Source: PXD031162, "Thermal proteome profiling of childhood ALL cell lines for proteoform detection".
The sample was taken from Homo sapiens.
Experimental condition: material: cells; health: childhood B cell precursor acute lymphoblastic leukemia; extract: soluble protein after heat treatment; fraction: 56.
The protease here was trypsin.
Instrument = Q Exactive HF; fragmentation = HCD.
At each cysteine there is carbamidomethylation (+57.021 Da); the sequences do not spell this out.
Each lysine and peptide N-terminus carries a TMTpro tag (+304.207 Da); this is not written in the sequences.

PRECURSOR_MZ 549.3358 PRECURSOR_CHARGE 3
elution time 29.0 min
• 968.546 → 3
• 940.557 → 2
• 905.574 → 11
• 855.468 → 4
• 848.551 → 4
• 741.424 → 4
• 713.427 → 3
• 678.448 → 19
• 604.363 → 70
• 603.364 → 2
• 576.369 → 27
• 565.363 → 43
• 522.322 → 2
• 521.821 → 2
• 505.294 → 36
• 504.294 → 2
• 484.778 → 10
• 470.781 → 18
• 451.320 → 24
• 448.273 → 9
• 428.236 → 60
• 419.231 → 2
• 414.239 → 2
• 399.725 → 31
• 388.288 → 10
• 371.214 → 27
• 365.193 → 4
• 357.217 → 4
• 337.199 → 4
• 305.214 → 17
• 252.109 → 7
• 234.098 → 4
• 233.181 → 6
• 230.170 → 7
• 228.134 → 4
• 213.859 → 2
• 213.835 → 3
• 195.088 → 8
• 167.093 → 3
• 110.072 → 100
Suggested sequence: E(+14.02)GVHGGLINK
Reliability: 90%
Chemical formula: C61[13C]14H126N16[15N]4O20 | Calculated monoisotopic mass: 1644.9808 Da | Precursor error: +2.9 ppm | Source protein: Profilin-1 (PFN1, P07737) | Position in protein: 117-126 | Precursor neutral mass: 1644.986 Da | Stretches of unproven order: none
Assigned peaks: y1 at 451.320 | y2 at 565.363 | y3 at 678.448 | y5 at 848.551 | y6 at 905.574 | y7^2 at 521.821 | b1 at 448.273 | b2 at 505.294 | b3 at 604.363 | b4 at 741.424 | b4^2 at 371.214 | b5^2 at 399.725 | b6 at 855.468 | b6^2 at 428.236 | b7 at 968.546 | b7^2 at 484.778 | b6-H2O^2 at 419.231 | a3 at 576.369 | a4 at 713.427 | a7 at 940.557 | internal HG-CO at 167.093 | internal HG at 195.088 | internal IN at 228.134 | internal HGG at 252.109 | internal HGGL at 365.193 | imm(H) at 110.072 | whole tag at 305.214 | y7^2 M+1 at 522.322